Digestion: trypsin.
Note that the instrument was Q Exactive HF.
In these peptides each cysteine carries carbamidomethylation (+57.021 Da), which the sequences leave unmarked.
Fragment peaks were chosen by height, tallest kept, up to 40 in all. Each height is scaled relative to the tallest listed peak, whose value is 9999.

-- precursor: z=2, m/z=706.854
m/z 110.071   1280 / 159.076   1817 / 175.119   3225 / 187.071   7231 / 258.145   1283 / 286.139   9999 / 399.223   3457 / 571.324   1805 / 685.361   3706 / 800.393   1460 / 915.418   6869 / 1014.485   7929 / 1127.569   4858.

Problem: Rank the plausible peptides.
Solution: DAVLVDDNPEAVR, probability 99%

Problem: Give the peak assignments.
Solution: 159.076 = a2; 175.119 = y1; 187.071 = b2; 258.145 = a3; 286.139 = b3; 399.223 = b4; 571.324 = y5; 685.361 = y6; 800.393 = y7; 915.418 = y8; 1014.485 = y9; 1127.569 = y10

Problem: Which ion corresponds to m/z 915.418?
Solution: The peak at m/z 915.418 comes from y8, that is, the last 8 residues (DDNPEAVR), charge 1+.